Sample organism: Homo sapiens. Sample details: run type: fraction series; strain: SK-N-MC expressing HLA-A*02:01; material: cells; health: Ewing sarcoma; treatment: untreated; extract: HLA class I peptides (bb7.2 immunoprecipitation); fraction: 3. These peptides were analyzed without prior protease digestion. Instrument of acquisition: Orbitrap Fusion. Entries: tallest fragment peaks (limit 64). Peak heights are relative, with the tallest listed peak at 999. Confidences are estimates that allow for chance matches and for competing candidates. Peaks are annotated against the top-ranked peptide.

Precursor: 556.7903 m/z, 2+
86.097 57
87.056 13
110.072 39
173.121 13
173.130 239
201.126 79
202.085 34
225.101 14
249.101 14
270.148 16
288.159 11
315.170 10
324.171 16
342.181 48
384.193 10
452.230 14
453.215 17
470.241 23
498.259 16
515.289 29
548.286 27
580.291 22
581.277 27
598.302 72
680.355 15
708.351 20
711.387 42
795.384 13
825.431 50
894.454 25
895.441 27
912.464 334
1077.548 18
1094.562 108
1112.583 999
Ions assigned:
1112.583  precursor
912.464  y8
173.130  a2
201.126  b2
598.302  y5
86.097  imm L/I
825.431  y7
342.181  y3
711.387  y6
110.072  imm H
202.085  int SN
515.289  b5
548.286  precursor-NH3^2
895.441  y8-NH3
581.277  y5-NH3
894.454  y8-H2O
470.241  y4
580.291  y5-H2O
453.215  y4-NH3
498.259  b9^2
324.171  y3-H2O
270.148  b3-H2O
225.101  int HS
452.230  y4-H2O
87.056  imm N
288.159  b3
315.170  int LSN
384.193  b4-H2O
Leading candidate: SLSNIQQHSV
Assignment confidence: confident, 99%
Close rivals: -
Mods: none
Error: +3.5 ppm
Backbone bonds with an ion: 7 of 9
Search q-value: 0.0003
Protein: Disintegrin and metalloproteinase domain-containing protein 17 (ADAM17, P78536)
Position in protein: 46-55
Taxon: Homo sapiens
Neutral mass: 1111.566 Da